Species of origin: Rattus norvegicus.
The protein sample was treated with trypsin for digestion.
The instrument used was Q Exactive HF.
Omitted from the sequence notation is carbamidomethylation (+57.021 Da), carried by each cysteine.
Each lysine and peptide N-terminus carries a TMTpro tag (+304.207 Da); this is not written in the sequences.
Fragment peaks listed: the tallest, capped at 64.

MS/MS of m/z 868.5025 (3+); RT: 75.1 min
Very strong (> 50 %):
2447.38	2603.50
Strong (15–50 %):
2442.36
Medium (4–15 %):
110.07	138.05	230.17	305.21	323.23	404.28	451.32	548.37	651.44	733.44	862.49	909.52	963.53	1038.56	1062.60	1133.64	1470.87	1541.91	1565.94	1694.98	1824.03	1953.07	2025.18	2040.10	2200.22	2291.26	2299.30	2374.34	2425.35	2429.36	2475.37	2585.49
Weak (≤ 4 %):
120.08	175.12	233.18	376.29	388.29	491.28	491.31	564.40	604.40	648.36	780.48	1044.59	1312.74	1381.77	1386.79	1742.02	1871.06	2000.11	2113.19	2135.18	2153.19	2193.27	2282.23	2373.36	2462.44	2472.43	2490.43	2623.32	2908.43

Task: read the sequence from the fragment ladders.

Taking the precursor at m/z 868.5025 with its charge of 3+, we get a neutral mass of 2602.486 Da.

y ions in order from the C-terminus, measured from water plus a proton (19.018):
y1 451.32: +432.30 = K(+304.21)
y2 564.40: +113.08 = L/I
y3 651.44: +87.04 = S
y4 780.48: +129.04 = E
y5 909.52: +129.04 = E
y6 1038.56: +129.04 = E
y7 1470.87: +432.31 = K(+304.21)
y8 1541.91: +71.04 = A
y10 1742.02: +200.11 = a gap consistent with L/I + S, or T + V
y11 1871.06: +129.04 = E
y12 2000.11: +129.05 = E
y13 2113.19: +113.08 = L/I
y14 2200.22: +87.03 = S
Mass difference, last y ion to MH+: 403.27 = V with the terminal +304.21

Here is the b series, read from the N-terminus and starting from a proton (1.007):
b1 404.28: +403.27 = V with the terminal +304.21
b2 491.31: +87.03 = S
b3 604.40: +113.09 = L/I
b4 733.44: +129.04 = E
b5 862.49: +129.05 = E
b6 963.53: +101.04 = T
b7 1062.60: +99.07 = V
b8 1133.64: +71.04 = A
b9 1565.94: +432.30 = K(+304.21)
b10 1694.98: +129.04 = E
b11 1824.03: +129.05 = E
b12 1953.07: +129.04 = E
b13 2040.10: +87.03 = S
b14 2153.19: +113.09 = L/I
Difference between MH+ less water and the last b ion: 432.29 = K(+304.21)

The spectrum is assigned to VSIEETVAKEEESLK, calculated mass 2602.489 Da. Note that the steps do not separate L from I.

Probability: 0.99
Assigned peaks:
tag ion	305.21
a1	376.29
b1	404.28
y1	451.32
b2	491.31
y2	564.40
b3	604.40
y3	651.44
b4	733.44
y4	780.48
b5	862.49
y5	909.52
b6	963.53
y6	1038.56
b7-H2O	1044.59
b7	1062.60
b8	1133.64
y7	1470.87
y8	1541.91
b9	1565.94
b10	1694.98
y10	1742.02
b11	1824.03
y11	1871.06
b12	1953.07
y12	2000.11
b13	2040.10
y13	2113.19
b14-H2O	2135.18
b14	2153.19
y14	2200.22
prec	2603.50